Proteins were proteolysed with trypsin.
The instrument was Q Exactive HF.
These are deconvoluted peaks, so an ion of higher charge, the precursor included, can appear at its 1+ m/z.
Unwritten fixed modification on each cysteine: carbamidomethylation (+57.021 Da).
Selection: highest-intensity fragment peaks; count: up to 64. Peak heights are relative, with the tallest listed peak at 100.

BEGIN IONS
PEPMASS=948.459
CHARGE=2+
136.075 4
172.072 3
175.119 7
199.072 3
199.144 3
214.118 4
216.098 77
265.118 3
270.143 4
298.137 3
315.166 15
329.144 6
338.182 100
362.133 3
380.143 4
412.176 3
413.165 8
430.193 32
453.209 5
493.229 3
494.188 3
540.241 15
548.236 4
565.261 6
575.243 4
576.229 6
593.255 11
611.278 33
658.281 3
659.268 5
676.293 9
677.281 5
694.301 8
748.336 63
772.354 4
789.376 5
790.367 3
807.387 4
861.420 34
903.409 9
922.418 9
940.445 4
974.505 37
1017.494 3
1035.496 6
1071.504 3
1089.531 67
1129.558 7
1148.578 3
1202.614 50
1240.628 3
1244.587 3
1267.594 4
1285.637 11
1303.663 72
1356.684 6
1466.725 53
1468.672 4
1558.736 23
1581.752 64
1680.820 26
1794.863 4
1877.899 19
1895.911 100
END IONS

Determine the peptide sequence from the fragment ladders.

The precursor, m/z 948.459 with charge state 2+, has neutral mass 1894.903 Da.

We read the y series from the C-terminus, starting from water plus a proton (19.018):
y1 175.119: +156.101 = R
y2 338.182: +163.063 = Y
y3 453.209: +115.027 = D
y4 540.241: +87.032 = S
y5 611.278: +71.037 = A
y6 748.336: +137.058 = H
y7 861.420: +113.084 = L/I
y8 974.505: +113.085 = L/I
y9 1089.531: +115.026 = D
y10 1202.614: +113.083 = L/I
y11 1303.663: +101.049 = T
y12 1466.725: +163.062 = Y
y13 1581.752: +115.027 = D
y14 1680.820: +99.068 = V
y15 1794.863: +114.043 = N
MH+ exceeds the last y ion by 101.05, corresponding to T

b ions read from the N-terminal end; the starting point is a proton (1.007):
b2 216.098: +215.091 = tentatively N + T, or Q + S, order unknown
b3 315.166: +99.068 = V
b4 430.193: +115.027 = D
b5 593.255: +163.062 = Y
b6 694.301: +101.046 = T
b7 807.387: +113.086 = L/I
b8 922.418: +115.031 = D
b9 1035.496: +113.078 = L/I
b10 1148.578: +113.082 = L/I
b11 1285.637: +137.059 = H
b12 1356.684: +71.047 = A
b14 1558.736: +202.052 = tentatively D + S, order unknown
Gap from the last b ion to MH+ - H2O: 319.16 = tentatively R + Y, order unknown

Calculated mass 1894.906 Da; matched peptide TNVDYTIDLLHASDYR. Caveat: nothing in these steps tells L from I.

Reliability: 99%
Annotation: 175.119 -> y1, 338.182 -> y2, 453.209 -> y3, 540.241 -> y4, 611.278 -> y5, 748.336 -> y6, 861.420 -> y7, 974.505 -> y8, 1089.531 -> y9, 1202.614 -> y10, 1303.663 -> y11, 1466.725 -> y12, 1581.752 -> y13, 1680.820 -> y14, 1794.863 -> y15, 216.098 -> b2, 315.166 -> b3, 430.193 -> b4, 593.255 -> b5, 694.301 -> b6, 807.387 -> b7, 922.418 -> b8, 1035.496 -> b9, 1148.578 -> b10, 1285.637 -> b11, 1356.684 -> b12, 1558.736 -> b14, 199.072 -> b2-NH3, 298.137 -> b3-NH3, 413.165 -> b4-NH3, 575.243 -> b5-H2O, 576.229 -> b5-NH3, 676.293 -> b6-H2O, 677.281 -> b6-NH3, 789.376 -> b7-H2O, 790.367 -> b7-NH3, 1017.494 -> b9-H2O, 565.261 -> a5, 1895.911 -> precursor, 214.118 -> internal NV, 265.118 -> internal YT, 329.144 -> internal NVD, 362.133 -> internal DYT-H2O, 380.143 -> internal DYT, 493.229 -> internal DYTI, 136.075 -> imm(Y)